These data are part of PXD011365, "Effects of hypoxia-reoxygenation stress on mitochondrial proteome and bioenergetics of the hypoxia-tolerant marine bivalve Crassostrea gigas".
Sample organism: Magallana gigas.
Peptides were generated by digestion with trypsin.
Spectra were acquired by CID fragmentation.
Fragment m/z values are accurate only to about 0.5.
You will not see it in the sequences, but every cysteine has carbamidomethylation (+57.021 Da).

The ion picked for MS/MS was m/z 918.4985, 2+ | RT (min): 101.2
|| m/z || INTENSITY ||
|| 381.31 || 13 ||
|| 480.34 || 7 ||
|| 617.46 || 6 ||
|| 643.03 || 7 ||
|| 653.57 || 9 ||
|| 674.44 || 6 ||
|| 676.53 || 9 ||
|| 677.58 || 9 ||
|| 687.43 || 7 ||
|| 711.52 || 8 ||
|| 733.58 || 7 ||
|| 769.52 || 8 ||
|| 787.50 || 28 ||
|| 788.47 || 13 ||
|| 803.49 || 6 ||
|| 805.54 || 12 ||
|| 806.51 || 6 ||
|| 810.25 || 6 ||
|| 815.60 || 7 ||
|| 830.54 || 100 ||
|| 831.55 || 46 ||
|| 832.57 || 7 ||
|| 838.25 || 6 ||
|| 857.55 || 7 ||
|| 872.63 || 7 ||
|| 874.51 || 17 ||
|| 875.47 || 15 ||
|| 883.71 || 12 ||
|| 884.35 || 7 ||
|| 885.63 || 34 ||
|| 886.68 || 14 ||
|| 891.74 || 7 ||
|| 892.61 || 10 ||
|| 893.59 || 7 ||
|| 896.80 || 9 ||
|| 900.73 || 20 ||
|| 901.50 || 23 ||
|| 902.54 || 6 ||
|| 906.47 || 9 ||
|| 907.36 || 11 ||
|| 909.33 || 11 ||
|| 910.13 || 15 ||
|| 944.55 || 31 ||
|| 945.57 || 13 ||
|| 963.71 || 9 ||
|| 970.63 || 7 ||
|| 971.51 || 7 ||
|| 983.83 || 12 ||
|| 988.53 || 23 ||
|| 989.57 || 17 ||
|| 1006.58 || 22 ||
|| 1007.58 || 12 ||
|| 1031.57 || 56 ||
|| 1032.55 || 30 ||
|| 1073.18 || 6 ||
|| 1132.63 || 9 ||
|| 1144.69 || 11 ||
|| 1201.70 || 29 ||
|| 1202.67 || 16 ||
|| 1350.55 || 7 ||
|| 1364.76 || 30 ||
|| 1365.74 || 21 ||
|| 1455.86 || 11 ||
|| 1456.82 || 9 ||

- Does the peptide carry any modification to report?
  No modifications to list.

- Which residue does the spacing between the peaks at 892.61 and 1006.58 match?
  The distance between the peaks is 113.97, which fits the residue mass of asparagine (N), 114.04.

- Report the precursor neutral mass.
  M = (m/z − 1.00728) × 2 = 1834.982 Da.

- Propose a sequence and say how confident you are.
  LATSVYGISNPGPVVSFK (99%)

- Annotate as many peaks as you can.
  y3 381.31; y4 480.34; b6-H2O 617.46; b7-H2O 674.44; y6 676.53; y7 733.58; b8-H2O 787.50; b8-H2O isotope 788.47; b8 805.54; b8 isotope 806.51; y8 830.54; y8 isotope 831.55; b9-H2O 874.51; b9 892.61; b9 isotope 893.59; y9 944.55; y9 isotope 945.57; b10-H2O 988.53; b10 1006.58; b10 isotope 1007.58; y10 1031.57; y10 isotope 1032.55; a12 1132.63; y11 1144.69; y12 1201.70; y12 isotope 1202.67; y13 1364.76; y13 isotope 1365.74; b15 1455.86; b15 isotope 1456.82

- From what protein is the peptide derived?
  Mitochondria-eating protein C-terminal domain-containing protein (A0A8W8KMA0), residues 61 to 78.

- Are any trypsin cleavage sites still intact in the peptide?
  The peptide contains none.